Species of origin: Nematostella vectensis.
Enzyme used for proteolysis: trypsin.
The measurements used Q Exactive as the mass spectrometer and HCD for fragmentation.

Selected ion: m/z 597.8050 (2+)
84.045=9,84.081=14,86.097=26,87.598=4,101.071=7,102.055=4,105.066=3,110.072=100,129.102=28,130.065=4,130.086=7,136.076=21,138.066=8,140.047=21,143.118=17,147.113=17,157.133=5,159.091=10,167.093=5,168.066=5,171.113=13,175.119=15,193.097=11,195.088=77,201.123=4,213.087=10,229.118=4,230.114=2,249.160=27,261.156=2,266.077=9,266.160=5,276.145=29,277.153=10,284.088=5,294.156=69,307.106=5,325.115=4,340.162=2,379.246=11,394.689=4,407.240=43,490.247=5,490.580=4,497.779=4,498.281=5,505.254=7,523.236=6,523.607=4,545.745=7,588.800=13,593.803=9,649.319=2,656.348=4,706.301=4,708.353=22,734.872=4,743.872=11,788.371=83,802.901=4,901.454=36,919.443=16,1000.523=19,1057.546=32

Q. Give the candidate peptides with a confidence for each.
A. HGVLPGEC(cam)AVR
Conf.: very high, 99%
Could also be: none

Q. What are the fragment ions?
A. immonium E-H2O (84.045); immonium L/I (86.097); immonium E (102.055); immonium H (110.072); internal AV-CO (143.118); a(2) (167.093); internal AV (171.113); y(1) (175.119); b(2) (195.088); a(3) (266.160); b(3)-H2O (276.145); b(3) (294.156); a(4) (379.246); y(7)(2+) (394.689); b(4) (407.240); y(4) (505.254); prec-H2O(2+) (588.800); y(7) (788.371); y(8) (901.454); y(9) (1000.523); y(10) (1057.546)

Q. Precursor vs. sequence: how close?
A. Referenced to the computed m/z of 597.8060, the error is -1.7 ppm.

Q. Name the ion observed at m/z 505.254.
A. m/z 505.254 is labelled y(4), which refers to the last 4 residues (CAVR), charge 1+.